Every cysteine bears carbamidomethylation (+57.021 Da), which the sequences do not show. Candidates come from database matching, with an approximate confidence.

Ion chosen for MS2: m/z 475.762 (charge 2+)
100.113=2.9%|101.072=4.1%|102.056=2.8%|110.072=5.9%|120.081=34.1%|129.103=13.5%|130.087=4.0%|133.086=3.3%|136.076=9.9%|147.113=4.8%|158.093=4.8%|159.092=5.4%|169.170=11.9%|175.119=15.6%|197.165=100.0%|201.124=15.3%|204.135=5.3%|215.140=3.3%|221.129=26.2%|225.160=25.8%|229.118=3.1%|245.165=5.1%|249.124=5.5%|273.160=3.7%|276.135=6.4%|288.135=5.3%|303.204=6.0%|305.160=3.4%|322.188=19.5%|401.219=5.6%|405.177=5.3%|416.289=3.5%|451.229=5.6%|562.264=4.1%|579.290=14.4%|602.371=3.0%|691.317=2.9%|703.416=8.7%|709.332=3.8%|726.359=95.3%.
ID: (+26)-VVFQEFR
Posterior probability: 0.85
Matched intensity: 68%
Source protein: Myosin-9 (MYH9, P35579)
Position in protein: 712-718
Organism: Homo sapiens
Residues the ladder does not order: V1-V2
Fragment assignments: y1 = 175.119, y2 = 322.188, y3 = 451.229, y4 = 579.290, y5 = 726.359, b2 = 225.160, y1-NH3 = 158.093, y2-NH3 = 305.160, y4-NH3 = 562.264, y5-NH3 = 709.332, a2 = 197.165, internal FQ = 276.135, internal FQE = 405.177, imm(Q) = 101.072, imm(E) = 102.056, imm(F) = 120.081

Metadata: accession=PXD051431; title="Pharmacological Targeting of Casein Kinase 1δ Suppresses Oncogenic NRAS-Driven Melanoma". This sample is of Homo sapiens origin. Recorded for this sample: strain: SK-MEL-103; material: cells; treatment: bait: FLAG-S-NRAS Q61R; extract: tandem affinity purification (anti-FLAG then S-protein). Cleavage enzyme: trypsin. MS/MS on Q Exactive, fragmentation by HCD.